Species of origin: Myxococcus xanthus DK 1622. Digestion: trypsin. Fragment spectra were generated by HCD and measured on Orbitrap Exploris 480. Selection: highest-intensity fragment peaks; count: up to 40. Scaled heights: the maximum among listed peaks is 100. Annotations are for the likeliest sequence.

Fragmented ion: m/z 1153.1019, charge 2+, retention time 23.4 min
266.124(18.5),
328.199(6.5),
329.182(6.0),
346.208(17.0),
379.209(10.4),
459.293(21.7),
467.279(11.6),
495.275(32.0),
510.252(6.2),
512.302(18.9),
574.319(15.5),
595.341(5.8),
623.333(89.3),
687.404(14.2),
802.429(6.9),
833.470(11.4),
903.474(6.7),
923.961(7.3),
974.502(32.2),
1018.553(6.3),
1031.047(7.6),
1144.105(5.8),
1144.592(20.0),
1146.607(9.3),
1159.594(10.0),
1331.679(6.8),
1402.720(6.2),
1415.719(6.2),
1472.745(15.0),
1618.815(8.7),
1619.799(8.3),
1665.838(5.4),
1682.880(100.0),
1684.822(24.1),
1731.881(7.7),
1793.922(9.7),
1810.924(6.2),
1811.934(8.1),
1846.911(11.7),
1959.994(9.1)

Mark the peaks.
y3 = 346.208 | y4 = 459.293 | y5 = 574.319 | y6 = 687.404 | y7 = 802.429 | y8 = 903.474 | y11 = 1159.594 | y14 = 1415.719 | y15 = 1472.745 | y17 = 1682.880 | y18 = 1810.924 | y20(2+) = 1031.047 | b4 = 495.275 | b5 = 623.333 | b7 = 833.470 | b10 = 1018.553 | b11 = 1146.607 | b13 = 1331.679 | b14 = 1402.720 | b16 = 1618.815 | b17 = 1731.881 | b18 = 1846.911 | b18(2+) = 923.961 | b19 = 1959.994 | y3-H2O = 328.199 | y3-NH3 = 329.182 | y17-NH3 = 1665.838 | a4 = 467.279 | a5 = 595.341 | p-H2O(2+) = 1144.105 | p-NH3(2+) = 1144.592 | internal HQ = 266.124 | internal IHQ = 379.209 | internal MIHQ = 510.252 | y18+i = 1811.934

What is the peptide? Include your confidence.
IMIHQPLGGAQGQATDIDIQAK
ID confidence: 0.99

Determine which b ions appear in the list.
b4, b5, b7, b10, b11, b13, b14, b16, b17, b18 and b19.